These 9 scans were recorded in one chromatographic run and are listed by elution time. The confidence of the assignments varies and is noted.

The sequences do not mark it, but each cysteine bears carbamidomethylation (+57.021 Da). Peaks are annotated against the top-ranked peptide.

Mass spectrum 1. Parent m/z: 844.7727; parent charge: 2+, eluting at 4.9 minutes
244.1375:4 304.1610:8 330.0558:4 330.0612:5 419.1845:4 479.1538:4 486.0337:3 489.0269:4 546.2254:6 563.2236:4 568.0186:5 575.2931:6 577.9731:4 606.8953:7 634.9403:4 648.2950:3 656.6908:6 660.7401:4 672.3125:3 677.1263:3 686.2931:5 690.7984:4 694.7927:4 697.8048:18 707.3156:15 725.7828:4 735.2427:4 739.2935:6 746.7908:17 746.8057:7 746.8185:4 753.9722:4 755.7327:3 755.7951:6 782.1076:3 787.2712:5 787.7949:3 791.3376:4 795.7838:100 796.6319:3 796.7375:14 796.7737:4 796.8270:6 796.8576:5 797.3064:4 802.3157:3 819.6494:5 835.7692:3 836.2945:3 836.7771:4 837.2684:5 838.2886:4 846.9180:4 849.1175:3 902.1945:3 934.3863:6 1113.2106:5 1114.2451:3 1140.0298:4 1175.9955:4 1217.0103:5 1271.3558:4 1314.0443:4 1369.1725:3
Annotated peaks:
- y2 +ER, 304.16
- y3 +D, 419.18
- y4 +R, 575.29
- y7 +EDD, 934.39
- b8, 1114.25
- y5-H2O, 672.31
- p-H3PO4++, 795.78
- p-H2O++, 835.77
Match: RS(ph)PS(ph)S(ph)EDDRDER
Confidence: 0.30
Competing matches: nothing close

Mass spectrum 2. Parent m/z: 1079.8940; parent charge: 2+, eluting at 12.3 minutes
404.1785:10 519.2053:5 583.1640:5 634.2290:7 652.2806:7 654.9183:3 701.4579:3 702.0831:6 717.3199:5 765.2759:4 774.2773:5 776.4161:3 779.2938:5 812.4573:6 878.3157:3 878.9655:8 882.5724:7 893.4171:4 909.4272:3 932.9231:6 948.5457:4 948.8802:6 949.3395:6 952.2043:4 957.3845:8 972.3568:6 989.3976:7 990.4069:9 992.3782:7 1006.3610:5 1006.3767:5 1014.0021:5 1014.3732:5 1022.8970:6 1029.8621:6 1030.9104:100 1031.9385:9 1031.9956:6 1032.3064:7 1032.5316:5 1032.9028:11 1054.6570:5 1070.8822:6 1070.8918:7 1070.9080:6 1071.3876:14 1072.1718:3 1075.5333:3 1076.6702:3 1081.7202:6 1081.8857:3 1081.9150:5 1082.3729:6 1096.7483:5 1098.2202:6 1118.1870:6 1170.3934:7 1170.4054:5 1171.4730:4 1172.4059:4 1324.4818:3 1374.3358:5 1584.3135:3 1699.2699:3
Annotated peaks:
- y3 +QQE, 404.18
- y4 +D, 519.21
- y5 +D, 634.23
- y10, 1170.39
- y15++, 972.36
- b5, 652.28
- b7 +RT(ph), 989.40
- b10 +PS(ph)A, 1324.48
- b14++, 878.32
- b16++ +QQ, 1006.38
- b16-H3PO4++, 957.38
- p-H3PO4++, 1030.91
- p-H2O++, 1070.89
- p-NH3++, 1071.39
Match: SQIRS(ph)RT(ph)PS(ph)ASNDDQQE
Confidence: 0.20
Competing matches: S(ph)QIRSRT(ph)PS(ph)ASNDDQQE - 0.15; S(ph)QIRS(ph)RTPS(ph)ASNDDQQE - 0.10; SQIRS(ph)RT(ph)PSAS(ph)NDDQQE - 0.05
The site of the modification is ambiguous.

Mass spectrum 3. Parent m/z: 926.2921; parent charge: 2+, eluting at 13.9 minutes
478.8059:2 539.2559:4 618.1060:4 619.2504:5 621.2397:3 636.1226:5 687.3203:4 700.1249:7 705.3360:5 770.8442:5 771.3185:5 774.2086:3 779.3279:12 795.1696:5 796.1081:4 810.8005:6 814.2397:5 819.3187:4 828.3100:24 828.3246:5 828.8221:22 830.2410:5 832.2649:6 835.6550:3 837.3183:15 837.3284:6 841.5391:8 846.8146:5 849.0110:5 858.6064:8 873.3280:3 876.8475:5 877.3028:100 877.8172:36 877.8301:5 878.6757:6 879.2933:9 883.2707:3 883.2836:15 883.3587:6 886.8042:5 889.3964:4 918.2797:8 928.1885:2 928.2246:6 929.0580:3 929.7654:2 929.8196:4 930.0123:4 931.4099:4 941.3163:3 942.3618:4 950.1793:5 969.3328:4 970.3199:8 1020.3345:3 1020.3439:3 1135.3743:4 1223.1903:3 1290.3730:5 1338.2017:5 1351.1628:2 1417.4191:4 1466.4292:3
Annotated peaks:
- y7, 883.27
- y8 +H, 1020.33
- y9 +D, 1135.37
- b6, 832.26
- b10, 1290.37
- b6-H2O, 814.24
- b12-NH3, 1417.42
- b13-H2O++, 830.24
- p-H3PO4++, 877.30
Match: DRDY(ph)SDHPS(ph)GGSY(ph)R
Confidence: 0.10
Competing matches: DRDY(ph)SDHPSGGS(ph)Y(ph)R - 0.05; DRDY(ph)SDHPS(ph)GGS(ph)YR - 0.05; DRDYS(ph)DHPSGGS(ph)Y(ph)R - 0.05
The site of the modification is ambiguous.

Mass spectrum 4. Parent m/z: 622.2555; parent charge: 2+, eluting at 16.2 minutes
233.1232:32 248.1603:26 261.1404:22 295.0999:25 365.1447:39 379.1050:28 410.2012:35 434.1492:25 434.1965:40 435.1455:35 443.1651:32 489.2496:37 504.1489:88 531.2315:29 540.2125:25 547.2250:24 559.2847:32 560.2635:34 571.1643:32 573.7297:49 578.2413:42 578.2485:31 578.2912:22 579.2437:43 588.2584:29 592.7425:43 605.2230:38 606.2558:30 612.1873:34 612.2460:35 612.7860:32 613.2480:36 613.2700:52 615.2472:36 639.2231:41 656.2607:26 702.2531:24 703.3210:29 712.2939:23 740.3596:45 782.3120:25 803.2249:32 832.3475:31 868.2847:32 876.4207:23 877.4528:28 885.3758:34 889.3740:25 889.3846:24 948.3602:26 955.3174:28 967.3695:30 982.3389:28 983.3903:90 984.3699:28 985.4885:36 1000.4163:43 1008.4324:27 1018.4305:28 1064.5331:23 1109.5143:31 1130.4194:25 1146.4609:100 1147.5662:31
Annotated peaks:
- y2 +TK, 248.16
- y6, 740.36
- y7 +Y(ph), 983.39
- y8 +Y, 1146.46
- y8++, 573.73
- b3 +PYY(ph), 504.15
- b6 +YNS, 868.28
- y5-H2O, 559.28
- y5-NH3, 560.26
- p-H2O++, 613.25
- internal-YNS, 365.14
Match: PYY(ph)YNSQTK
Confidence: 0.99
Competing matches: nothing close

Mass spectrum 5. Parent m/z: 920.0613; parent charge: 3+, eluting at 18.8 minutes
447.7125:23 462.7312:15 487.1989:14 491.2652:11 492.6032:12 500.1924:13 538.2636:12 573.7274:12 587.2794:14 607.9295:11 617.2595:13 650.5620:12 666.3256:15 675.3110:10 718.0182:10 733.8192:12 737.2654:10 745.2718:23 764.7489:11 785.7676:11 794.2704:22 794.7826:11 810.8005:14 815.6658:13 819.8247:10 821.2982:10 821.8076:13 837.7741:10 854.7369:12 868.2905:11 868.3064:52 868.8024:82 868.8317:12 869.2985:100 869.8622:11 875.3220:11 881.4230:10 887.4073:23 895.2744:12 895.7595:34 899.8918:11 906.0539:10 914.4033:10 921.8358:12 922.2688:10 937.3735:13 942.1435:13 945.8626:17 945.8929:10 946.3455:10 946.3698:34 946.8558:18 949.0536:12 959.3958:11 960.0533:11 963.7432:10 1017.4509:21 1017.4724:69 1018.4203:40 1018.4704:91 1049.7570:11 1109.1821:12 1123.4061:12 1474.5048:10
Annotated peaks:
- y7++, 447.71
- y10++ +TGT(ph), 617.26
- b5, 587.28
- y18-NH3++, 945.89
- b6-H2O, 666.33
- b11-H3PO4++, 538.26
- p-H3PO4+++, 887.41
Match: TEEARPS(ph)PAPGPGTPTGT(ph)PTRTPS(ph)R
Confidence: 0.10
Competing matches: TEEARPS(ph)PAPGPGTPTGT(ph)PTRT(ph)PSR - 0.10; TEEARPS(ph)PAPGPGT(ph)PTGTPTRTPS(ph)R - 0.05
The site of the modification is ambiguous.

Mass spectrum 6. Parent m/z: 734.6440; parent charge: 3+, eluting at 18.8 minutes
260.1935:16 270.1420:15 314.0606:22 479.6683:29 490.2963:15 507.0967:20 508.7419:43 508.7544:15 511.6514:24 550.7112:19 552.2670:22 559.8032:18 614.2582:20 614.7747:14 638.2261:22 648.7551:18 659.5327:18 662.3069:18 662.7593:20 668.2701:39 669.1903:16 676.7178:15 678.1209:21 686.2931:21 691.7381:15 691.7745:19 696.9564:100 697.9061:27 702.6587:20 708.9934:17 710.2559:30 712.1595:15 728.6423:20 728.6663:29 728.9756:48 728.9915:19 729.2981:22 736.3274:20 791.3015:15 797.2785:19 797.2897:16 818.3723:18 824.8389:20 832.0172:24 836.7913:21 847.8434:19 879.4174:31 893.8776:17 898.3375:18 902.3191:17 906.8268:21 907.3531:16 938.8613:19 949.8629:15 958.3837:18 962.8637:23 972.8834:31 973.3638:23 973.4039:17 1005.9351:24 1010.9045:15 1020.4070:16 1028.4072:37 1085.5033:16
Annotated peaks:
- y2 +LK, 260.19
- y4 +TE, 490.30
- y8, 879.42
- y9++ +H, 508.74
- y10++ +S, 552.27
- y14++, 824.84
- b6, 797.29
- b14++, 791.30
- b16++ +MT, 907.35
- b18++ +EL, 1028.41
- y10-H2O, 1085.50
- b3-H2O, 270.14
- b16-H2O++, 898.34
- b17-H2O++, 962.86
- p-H2O+++, 728.64
- p-NH3+++, 728.98
Match: LSSEHY(ph)SSQSHGNSMTELK
Confidence: 0.95
Competing matches: nothing close

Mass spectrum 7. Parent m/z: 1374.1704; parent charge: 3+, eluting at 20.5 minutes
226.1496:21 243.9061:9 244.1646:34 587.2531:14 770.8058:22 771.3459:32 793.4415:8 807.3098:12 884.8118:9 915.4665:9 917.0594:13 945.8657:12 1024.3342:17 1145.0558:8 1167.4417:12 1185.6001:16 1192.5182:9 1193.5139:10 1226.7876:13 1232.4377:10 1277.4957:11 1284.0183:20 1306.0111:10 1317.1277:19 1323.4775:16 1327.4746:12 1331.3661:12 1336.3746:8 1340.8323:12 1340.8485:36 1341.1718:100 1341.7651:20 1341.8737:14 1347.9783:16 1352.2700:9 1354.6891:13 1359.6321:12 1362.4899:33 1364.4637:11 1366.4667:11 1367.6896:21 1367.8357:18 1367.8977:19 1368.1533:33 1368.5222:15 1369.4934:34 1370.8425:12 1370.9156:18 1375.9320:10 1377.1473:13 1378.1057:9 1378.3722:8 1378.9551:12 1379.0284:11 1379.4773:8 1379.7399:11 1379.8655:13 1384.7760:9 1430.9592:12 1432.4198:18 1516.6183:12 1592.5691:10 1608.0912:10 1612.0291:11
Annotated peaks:
- y2 +PK, 244.16
- y7, 771.35
- y13++, 770.81
- b8, 807.31
- b12, 1323.48
- b21++, 1232.44
- b24++ +DDS(ph), 1430.96
- p-H3PO4+++, 1340.83
- p-NH3+++, 1367.84
- p-H3PO4+++ iso1, 1341.17
Match: LGGDEDGYEEEEDENSRQS(ph)EDDDS(ph)ETEKPEADDPK selected as M+2
Confidence: 0.15
Competing matches: LGGDEDGYEEEEDENS(ph)RQSEDDDS(ph)ETEKPEADDPK selected as M+2 - 0.15; LGGDEDGYEEEEDENSRQS(ph)EDDDSET(ph)EKPEADDPK selected as M+2 - 0.05; LGGDEDGYEEEEDEN(deam)SRQS(ph)EDDDS(ph)ETEKPEADDPK selected as M+1 - 0.05

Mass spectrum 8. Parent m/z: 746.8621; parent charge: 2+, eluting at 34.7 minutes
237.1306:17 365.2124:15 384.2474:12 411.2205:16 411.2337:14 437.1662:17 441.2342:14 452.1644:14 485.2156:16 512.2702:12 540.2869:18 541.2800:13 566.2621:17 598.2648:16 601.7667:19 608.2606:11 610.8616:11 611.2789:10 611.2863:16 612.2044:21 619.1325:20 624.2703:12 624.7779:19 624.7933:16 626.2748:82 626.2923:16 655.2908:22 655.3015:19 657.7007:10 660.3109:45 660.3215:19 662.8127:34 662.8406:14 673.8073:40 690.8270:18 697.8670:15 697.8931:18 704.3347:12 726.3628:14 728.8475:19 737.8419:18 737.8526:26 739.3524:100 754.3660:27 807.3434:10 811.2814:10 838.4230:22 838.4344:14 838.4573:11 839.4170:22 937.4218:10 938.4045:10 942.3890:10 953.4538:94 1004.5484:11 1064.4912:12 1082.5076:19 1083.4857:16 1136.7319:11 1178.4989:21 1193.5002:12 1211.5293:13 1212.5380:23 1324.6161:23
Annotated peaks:
- y4, 626.27
- y5 +I, 739.35
- y6 +V, 838.42
- y7 +D, 953.45
- y8 +E, 1082.51
- y9 +E, 1211.53
- y10 +L, 1324.62
- y10++, 662.81
- b4, 411.22
- b6 +ED, 655.29
- b7 +V, 754.37
- b10++ +IY(ph)H, 624.27
- b11++ +V, 673.81
- y4-H2O, 608.26
- y8-H2O, 1064.49
- y9-H2O, 1193.50
- a7, 726.36
- p-H3PO4++, 697.87
- p-H2O++, 737.85
Match: PALEEDVIY(ph)HVK
Confidence: 0.99
Competing matches: nothing close

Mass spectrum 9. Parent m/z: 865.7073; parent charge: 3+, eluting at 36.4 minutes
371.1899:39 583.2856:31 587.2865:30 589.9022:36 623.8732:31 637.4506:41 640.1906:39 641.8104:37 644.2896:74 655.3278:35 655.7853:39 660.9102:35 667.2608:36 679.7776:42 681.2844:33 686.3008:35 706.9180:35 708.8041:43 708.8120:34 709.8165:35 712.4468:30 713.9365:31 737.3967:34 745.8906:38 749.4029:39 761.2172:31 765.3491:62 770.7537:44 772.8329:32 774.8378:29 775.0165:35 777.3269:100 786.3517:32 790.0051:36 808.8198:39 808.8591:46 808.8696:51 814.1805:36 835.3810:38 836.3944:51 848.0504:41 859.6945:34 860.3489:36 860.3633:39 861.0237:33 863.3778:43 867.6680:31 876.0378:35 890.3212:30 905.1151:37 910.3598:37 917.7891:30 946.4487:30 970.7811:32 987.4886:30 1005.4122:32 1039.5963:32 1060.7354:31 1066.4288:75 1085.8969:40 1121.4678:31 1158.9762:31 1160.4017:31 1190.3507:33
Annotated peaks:
- y6, 777.33
- y9 +SAM, 1066.43
- b11++, 644.29
- b12++ +E, 708.81
- b13++ +I, 765.35
- b14++ +S, 808.87
- b15-H2O++, 835.38
- b20-H2O++, 1158.98
Match: SREEDPTLTEEEISAMY(ph)SSVNK
Confidence: 0.40
Competing matches: nothing close

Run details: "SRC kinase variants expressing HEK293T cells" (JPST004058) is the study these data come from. The analysed material came from Homo sapiens. Protein digestion was performed with trypsin.